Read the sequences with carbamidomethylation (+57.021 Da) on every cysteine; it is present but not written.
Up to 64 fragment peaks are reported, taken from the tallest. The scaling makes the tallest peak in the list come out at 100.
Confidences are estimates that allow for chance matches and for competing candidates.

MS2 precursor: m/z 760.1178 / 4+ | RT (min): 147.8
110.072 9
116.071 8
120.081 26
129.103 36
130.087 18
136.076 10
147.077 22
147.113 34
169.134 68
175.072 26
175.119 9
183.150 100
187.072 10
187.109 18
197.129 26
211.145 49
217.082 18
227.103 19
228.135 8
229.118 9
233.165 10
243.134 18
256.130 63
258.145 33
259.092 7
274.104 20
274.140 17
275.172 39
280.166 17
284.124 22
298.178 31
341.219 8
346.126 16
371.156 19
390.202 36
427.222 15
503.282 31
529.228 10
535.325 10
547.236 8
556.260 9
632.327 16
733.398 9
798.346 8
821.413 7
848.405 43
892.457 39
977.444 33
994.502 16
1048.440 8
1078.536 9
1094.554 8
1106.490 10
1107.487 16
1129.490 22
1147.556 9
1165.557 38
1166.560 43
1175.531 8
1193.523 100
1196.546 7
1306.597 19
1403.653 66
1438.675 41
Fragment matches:
* 1193.523 = y10
* 183.150 = int PI-CO
* 169.134 = int PV-CO
* 1403.653 = y12
* 256.130 = b3-H2O
* 211.145 = int PI
* 848.405 = y7
* 1438.675 = b15
* 275.172 = y2
* 129.103 = y1-H2O
* 390.202 = y3
* 147.113 = y1
* 977.444 = y8
* 258.145 = y2-NH3
* 503.282 = y4
* 298.178 = int PIS
* 197.129 = int PV
* 175.072 = b2
* 147.077 = a2
* 284.124 = int DAP
* 274.104 = int SDA
* 1306.597 = y11
* 371.156 = int SDAP
* 227.103 = int EP
* 243.134 = int EL
* 217.082 = int SE
* 130.087 = y1-NH3
* 187.109 = int SV
* 274.140 = b3
* 280.166 = int PIS-H2O
* 632.327 = y5
* 346.126 = int SEE
* 427.222 = int PISE
* 187.072 = int DA
* 529.228 = b6-H2O
* 1106.490 = y9
* 110.072 = immonium H
* 229.118 = int LD
* 556.260 = int PISEE
* 1094.554 = b11
* 547.236 = b6
* 259.092 = int EE
Proposed peptide: SSVSDAPVHITASGEPVPISEESEELDQK
Est. probability: 0.99
PTMs: none
Chemical formula: C128H205N33O52
Calculated mass: 3036.4411 Da
Explained intensity: 79%
Protein: Chromodomain-helicase-DNA-binding protein 1 (CHD1, O14646)
Precursor neutral mass: 3036.442 Da

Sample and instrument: This one is from Homo sapiens. The sample: strain: HEK293T; material: cells; method: Q Exactive, data-dependent MS/MS. The digesting enzyme was trypsin. Method used for fragmentation: HCD.